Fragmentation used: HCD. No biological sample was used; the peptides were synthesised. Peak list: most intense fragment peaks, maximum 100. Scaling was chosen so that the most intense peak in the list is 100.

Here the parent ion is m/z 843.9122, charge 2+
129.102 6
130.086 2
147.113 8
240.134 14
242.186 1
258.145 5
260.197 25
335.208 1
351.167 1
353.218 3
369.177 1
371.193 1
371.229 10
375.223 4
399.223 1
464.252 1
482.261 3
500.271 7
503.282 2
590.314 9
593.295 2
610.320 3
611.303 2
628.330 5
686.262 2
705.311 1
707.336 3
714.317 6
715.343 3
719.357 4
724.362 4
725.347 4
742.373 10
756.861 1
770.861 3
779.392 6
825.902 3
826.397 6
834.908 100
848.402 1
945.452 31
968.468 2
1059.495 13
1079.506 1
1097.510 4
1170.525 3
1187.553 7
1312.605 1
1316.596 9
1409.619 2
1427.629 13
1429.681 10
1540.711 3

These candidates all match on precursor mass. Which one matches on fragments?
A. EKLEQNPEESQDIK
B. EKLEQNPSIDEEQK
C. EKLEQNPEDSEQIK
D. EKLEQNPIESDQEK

EKLEQNPEESQDIK, candidate A. The matched b and y ions number 26 for A, 16 for B, 22 for C and 16 for D.

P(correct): 0.99
Assignments:
- y1, 147.113
- y2, 260.197
- y3, 375.223
- y4, 503.282
- y5, 590.314
- y6, 719.357
- y7, 848.402
- y8, 945.452
- y9, 1059.495
- y10, 1187.553
- y11, 1316.596
- y12, 1429.681
- y12++, 715.343
- y13++, 779.392
- b2, 258.145
- b3, 371.229
- b4, 500.271
- b5, 628.330
- b6, 742.373
- b8, 968.468
- b9, 1097.510
- b11, 1312.605
- b12, 1427.629
- b12++, 714.317
- b13, 1540.711
- b13++, 770.861
- y1-H2O, 129.102
- y1-NH3, 130.086
- y2-H2O, 242.186
- y10-NH3, 1170.525
- b2-H2O, 240.134
- b3-H2O, 353.218
- b4-H2O, 482.261
- b5-H2O, 610.320
- b5-NH3, 611.303
- b6-H2O, 724.362
- b6-NH3, 725.347
- b9-H2O, 1079.506
- b12-H2O, 1409.619
- b12-H2O++, 705.311
- prec-H2O++, 834.908
- int(LEQ), 371.193
- int(PEESQD), 686.262